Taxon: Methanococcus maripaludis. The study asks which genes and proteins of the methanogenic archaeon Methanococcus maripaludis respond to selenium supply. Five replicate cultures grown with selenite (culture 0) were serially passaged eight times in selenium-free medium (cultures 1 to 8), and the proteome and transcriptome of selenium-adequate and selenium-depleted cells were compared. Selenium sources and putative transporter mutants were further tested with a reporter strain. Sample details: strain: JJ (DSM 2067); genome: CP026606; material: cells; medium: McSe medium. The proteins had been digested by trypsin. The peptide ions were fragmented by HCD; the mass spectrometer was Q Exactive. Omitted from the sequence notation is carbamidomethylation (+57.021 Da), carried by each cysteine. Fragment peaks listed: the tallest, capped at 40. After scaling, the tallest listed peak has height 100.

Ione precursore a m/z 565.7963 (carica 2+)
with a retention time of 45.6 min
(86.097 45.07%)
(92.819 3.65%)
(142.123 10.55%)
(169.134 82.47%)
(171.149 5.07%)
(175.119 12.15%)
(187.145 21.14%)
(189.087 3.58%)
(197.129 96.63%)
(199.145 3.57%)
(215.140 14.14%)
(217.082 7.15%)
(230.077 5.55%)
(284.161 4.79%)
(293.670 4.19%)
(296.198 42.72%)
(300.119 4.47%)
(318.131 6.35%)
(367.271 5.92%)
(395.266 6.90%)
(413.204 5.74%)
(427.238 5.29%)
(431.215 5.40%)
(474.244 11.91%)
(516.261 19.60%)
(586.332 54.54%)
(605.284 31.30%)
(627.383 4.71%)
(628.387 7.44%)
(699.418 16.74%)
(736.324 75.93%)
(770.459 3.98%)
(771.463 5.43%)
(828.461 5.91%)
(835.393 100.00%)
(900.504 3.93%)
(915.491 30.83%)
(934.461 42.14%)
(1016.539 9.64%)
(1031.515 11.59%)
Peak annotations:
- y7, 835.393
- b2, 197.129
- a2, 169.134
- y6, 736.324
- b3, 296.198
- y8, 934.461
- y5, 605.284
- y9++, 516.261
- y1, 175.119
- y4, 474.244
- y9, 1031.515
- b4, 395.266
- a4, 367.271
- internal PVVM, 427.238
- internal VV-CO, 171.149
- internal VV, 199.145
Proposed peptides: {"VPVVMMNANR": "near certain"}
Calculated mass: 1129.5736 Da
Intensity explained: 66%
Measured neutral mass: 1129.578 Da
Residues whose order the peaks leave open: N7-N9
Likely interfering peptide: ITSEIPNVTR, charge 2, m/z 565.32; its peaks: b2 215.140, b4 431.215, y5 586.332, y6 699.418, y7 828.461, y8 915.491, y9 1016.539